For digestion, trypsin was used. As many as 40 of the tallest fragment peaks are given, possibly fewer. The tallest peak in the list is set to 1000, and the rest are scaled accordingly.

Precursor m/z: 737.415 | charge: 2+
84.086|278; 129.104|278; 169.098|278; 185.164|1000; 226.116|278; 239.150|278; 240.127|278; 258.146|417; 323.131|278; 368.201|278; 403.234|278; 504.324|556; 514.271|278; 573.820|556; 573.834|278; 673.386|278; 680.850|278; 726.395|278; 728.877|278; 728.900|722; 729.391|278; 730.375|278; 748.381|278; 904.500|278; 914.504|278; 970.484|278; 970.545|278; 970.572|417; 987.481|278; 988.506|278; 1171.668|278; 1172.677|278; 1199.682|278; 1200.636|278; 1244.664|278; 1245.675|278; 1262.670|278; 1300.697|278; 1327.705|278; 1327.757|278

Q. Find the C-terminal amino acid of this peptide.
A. That is lysine (K).

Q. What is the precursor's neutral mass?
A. 1472.815 Da, which is the difference m/z − 1.00728 multiplied by 2.

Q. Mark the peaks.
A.
- y3 +QQK, 403.234
- y6 +PFT, 748.381
- y7 +R, 904.500
- y9^2 +NK, 573.820
- y11^2 +VD, 680.850
- b8, 970.545
- b10 +TQ, 1199.682
- b11 +Q, 1327.705
- y1-H2O, 129.104
- y2-NH3, 258.146
- y6-H2O, 730.375
- y10-NH3, 1244.664
- a2, 185.164
- a10, 1171.668
- precursor-NH3^2, 728.900
- int(DNKR), 514.271
- precursor-NH3^2 M+1, 729.391
- a10 M+1, 1172.677
- y10-NH3 M+1, 1245.675

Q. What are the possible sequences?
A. LVDNKRPFTQQK
Est. probability: 99%

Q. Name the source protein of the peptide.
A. Cag pathogenicity island protein (HP0527, Q75XH1, Helicobacter pylori), residues 95 to 106; the same sequence is also encoded elsewhere (other genes: 16).

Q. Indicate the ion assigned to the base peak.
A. The ion a2 gives the peak at m/z 185.164; it corresponds to the first 2 residues (LV), charge 1+, minus CO.

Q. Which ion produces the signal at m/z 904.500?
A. m/z 904.500 is due to y7, that is, the last 7 residues (RPFTQQK), charge 1+.

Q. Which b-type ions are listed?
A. b8, b10 and b11.